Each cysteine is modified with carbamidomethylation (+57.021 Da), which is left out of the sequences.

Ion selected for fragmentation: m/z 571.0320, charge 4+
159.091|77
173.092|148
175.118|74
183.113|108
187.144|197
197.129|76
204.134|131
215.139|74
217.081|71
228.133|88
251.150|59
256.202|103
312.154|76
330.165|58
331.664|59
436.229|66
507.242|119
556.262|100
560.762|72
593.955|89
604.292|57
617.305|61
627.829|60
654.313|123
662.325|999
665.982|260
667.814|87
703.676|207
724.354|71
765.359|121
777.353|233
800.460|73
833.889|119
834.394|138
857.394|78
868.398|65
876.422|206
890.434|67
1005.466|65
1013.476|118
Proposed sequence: ATLSELHCDKLHVDPENFR
Confidence in the match: near certain
Modifications: only the fixed ones; Chemical formula: C98H153N29O32S; Calculated mass: 2280.0957 Da; Precursor error: +1.4 ppm; Share of listed intensity explained: 75%; Bonds covered: 12 of 18; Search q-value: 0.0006; From protein: Hemoglobin subunit beta (HBB, P68871); Protein's organism: Homo sapiens; Precursor neutral mass: 2280.099 Da; Peptide ends: one end was not made by the enzyme
Fragment matches: 662.33 [y(5)], 665.98 [y(16)+++], 777.35 [y(6)], 703.68 [y(17)+++], 876.42 [y(7)], 187.14 [int TL-CO], 173.09 [b(2)], 834.39 [y(13)++ 13C], 765.36 [y(12)++], 833.89 [y(13)++], 507.24 [y(8)++], 1013.48 [y(8)], 556.26 [y(13)+++], 593.96 [y(14)+++], 197.13 [int TL-H2O], 312.15 [int VDP], 175.12 [y(1)], 215.14 [int TL], 217.08 [int SE], 890.43 [y(14)++], 436.23 [y(3)], 627.83 [y(10)++], 251.15 [int LH], 331.66 [y(5)++], 330.17 [int LSE]

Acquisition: The sample is from Homo sapiens. Experimental condition: material: medulla oblongata; clinical group: normal. Proteolysis was carried out with trypsin. Spectra from Q Exactive HF, fragmentation method HCD.